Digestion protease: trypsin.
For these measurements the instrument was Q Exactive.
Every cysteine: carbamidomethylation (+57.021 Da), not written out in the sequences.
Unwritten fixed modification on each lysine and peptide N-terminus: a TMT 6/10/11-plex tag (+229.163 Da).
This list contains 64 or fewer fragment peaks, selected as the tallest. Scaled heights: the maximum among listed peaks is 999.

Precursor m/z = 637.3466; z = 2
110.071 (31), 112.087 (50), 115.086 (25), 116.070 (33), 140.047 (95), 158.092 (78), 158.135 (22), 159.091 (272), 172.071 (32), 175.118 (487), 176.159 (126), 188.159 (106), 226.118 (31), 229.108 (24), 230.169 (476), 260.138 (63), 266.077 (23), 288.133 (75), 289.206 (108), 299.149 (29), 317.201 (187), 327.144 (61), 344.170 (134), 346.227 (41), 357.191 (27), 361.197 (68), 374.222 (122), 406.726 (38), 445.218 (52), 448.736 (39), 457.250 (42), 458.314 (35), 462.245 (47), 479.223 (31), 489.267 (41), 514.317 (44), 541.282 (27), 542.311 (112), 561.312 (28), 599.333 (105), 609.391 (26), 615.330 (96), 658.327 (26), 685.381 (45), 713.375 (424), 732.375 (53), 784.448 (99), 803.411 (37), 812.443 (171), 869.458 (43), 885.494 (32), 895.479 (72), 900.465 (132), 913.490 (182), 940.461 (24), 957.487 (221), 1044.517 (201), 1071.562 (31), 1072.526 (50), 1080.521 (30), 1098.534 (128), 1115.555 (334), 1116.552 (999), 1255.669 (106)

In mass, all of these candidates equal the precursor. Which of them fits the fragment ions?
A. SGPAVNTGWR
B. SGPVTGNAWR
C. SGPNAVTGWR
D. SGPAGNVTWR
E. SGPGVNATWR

D
Matched ions (b and y): 10 for A, 8 for B, 8 for C, 15 for D and 10 for E.

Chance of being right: 0.99
Assigned peaks:
175.12,y1
230.17,whole tag
713.38,b6
159.09,imm. W
957.49,y9
317.20,b1
913.49,b8
812.44,b7
344.17,y2-NH3
900.47,y8
374.22,b2
542.31,b4
289.21,a1
599.33,b5
784.45,a7
158.09,y1-NH3
288.13,TW internal
895.48,b8-H2O
361.20,y2
260.14,TW-CO internal
732.38,y6
445.22,y3-NH3
112.09,imm. R-NH3
462.25,y3
685.38,a6
514.32,a4
346.23,a2
803.41,y7
172.07,GN internal
885.49,a8
226.12,GPA internal
561.31,y4
658.33,y5-NH3
940.46,y9-NH3